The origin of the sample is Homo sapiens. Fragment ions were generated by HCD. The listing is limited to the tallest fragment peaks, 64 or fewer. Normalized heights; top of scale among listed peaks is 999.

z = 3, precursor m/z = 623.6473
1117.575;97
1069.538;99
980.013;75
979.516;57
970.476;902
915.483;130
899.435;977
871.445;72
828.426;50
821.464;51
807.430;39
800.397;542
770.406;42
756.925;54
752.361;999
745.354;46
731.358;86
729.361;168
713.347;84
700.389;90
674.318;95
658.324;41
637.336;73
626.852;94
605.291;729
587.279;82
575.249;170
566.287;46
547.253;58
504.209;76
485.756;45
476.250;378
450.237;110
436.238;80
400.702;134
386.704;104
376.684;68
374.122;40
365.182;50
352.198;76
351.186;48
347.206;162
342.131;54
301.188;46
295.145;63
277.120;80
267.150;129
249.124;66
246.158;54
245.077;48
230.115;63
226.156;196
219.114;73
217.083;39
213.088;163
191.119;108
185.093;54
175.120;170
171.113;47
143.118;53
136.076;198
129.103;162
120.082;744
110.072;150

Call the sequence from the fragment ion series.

For the precursor at m/z 623.6473 in charge state 3+, the neutral mass is 1867.920 Da.

From a start of water plus a proton (19.018), the y ions read from the C-terminal end:
y1 175.120: +156.102 = R
y2 246.158: +71.038 = A
y3 347.206: +101.048 = T
y4 476.250: +129.044 = E
y5 605.291: +129.041 = E
y6 752.361: +147.070 = F
y7 899.435: +147.074 = F
y8 970.476: +71.041 = A
y9 1069.538: +99.062 = V
Taking the last y ion from MH+ leaves 799.39 = an unassigned stretch

Take a proton (1.007) as the start and read the b series from the N-terminus:
b2 226.156: +225.149 = a gap consistent with K + P
b? 658.324: +432.168 = an unassigned stretch
b? 729.361: +71.037 = A
b? 800.397: +71.036 = A
b? 1117.575: +317.178 = an unassigned stretch

Combined: [225.149][432.168]AAVAFFEETAR. These steps give only the mass of each gap.

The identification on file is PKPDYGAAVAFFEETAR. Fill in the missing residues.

Gap 225.149 -> PK (225.148)
Gap 432.168 -> PDYG (432.164)
Total: 1867.910 Da calculated, 1867.920 Da from the precursor.

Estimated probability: 99%
Peaks accounted for: imm. F = 120.082, imm. Y = 136.076, int(AV-CO) = 143.118, int(AV) = 171.113, y(1) = 175.120, int(PD-CO) = 185.093, int(AF-CO) = 191.119, int(PD) = 213.088, int(AF) = 219.114, b(2) = 226.156, y(4)-NH3²⁺ = 230.115, y(2) = 246.158, int(FE-CO) = 249.124, int(FF-CO) = 267.150, int(FE) = 277.120, int(FF) = 295.145, y(3) = 347.206, b(7)²⁺ = 365.182, y(6)²⁺ = 376.684, b(8)²⁺ = 400.702, b(9)²⁺ = 450.237, y(4) = 476.250, b(10)²⁺ = 485.756, int(PDYGA) = 504.209, int(PDYGAA) = 575.249, y(5)-H2O = 587.279, y(5) = 605.291, b(6) = 658.324, b(7) = 729.361, y(6) = 752.361, b(8) = 800.397, y(7) = 899.435, y(8) = 970.476, y(9) = 1069.538, b(11) = 1117.575